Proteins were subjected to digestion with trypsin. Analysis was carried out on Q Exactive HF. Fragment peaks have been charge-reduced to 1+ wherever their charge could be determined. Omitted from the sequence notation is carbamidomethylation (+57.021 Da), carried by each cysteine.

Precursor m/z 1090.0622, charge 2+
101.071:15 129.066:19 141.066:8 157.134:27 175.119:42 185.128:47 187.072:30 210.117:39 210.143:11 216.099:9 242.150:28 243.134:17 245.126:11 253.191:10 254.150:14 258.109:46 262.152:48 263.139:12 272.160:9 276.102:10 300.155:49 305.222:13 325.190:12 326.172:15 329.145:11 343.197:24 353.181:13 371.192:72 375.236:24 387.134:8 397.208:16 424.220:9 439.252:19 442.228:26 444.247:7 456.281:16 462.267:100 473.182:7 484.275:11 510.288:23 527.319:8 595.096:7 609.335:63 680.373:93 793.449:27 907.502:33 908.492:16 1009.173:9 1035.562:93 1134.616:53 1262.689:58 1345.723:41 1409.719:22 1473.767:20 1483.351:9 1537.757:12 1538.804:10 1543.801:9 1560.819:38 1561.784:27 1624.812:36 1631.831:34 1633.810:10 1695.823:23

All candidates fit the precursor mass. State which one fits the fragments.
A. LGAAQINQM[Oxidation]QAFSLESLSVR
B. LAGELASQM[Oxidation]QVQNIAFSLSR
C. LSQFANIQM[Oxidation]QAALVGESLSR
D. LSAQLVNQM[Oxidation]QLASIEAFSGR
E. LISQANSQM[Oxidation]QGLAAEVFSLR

(B)

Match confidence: very high
Assignments: immonium Q (101.071); int AG (129.066); a2 (157.134); y1 (175.119); b2 (185.128); int GE (187.072); int SQ (216.099); b3 (242.150); int EL (243.134); y2-NH3 (245.126); int LAS-H2O (254.150); int AGE (258.109); y2 (262.152); int LAS (272.160); int QM[Oxidation] (276.102); int GEL (300.155); a4 (343.197); b4-H2O (353.181); b4 (371.192); y3 (375.236); a5 (456.281); y4 (462.267); b5 (484.275); y5 (609.335); y6 (680.373); y7 (793.449); y8 (907.502); y9 (1035.562); y10 (1134.616); y11 (1262.689); y12-CH4SO (1345.723); y12 (1409.719); y13 (1537.757); y14-CH4SO (1560.819); y14 (1624.812); y15 (1695.823)